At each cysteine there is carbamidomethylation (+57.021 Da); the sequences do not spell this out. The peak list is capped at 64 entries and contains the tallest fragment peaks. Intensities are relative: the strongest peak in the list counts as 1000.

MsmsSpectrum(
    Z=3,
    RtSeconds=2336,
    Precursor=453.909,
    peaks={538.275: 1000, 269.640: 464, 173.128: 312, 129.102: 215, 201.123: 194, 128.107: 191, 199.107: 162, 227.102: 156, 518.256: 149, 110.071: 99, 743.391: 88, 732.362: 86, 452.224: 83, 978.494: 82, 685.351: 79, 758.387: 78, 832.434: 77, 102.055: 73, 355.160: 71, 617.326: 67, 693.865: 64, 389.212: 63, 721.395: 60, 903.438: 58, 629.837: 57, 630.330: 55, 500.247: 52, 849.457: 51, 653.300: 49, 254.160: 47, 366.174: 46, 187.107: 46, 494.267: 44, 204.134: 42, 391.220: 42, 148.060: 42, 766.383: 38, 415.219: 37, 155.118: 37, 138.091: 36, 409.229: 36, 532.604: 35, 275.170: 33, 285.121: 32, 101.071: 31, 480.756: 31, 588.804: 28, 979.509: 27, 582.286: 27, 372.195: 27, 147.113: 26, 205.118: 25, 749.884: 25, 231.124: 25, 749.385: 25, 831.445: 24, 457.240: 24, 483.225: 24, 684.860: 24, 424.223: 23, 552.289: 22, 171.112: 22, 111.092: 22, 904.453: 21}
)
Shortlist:
  LKEVSADVENAGK | fairly high
PTMs: none | Chemical formula: C57H98N16O22 | Theoretical neutral mass: 1358.7042 Da | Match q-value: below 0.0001 | Precursor neutral mass: 1358.705 Da | Residues the ladder does not order: L1-A6
Identified fragments:
y1-H2O 129.10
y5 518.26
b7 743.39
y7 732.36
E immonium 102.06
y6 617.33
y4 389.21
y5-H2O 500.25
y2-NH3 187.11
y2 204.13
y3++ 138.09
y3 275.17
b7++ 372.20
y1 147.11
Probably co-isolated: VTPEQGAVKHIDPRHE, 4+, precursor 453.99. Ions: y1 148.06, b2 201.12, y2 285.12, y4 538.28, y5 653.30, y6 766.38, y7 903.44

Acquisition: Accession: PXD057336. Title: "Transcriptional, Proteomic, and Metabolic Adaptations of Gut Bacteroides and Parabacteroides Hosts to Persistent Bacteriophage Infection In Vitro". Digested with trypsin. Spectra were acquired by HCD fragmentation; the instrument was Orbitrap Exploris 480.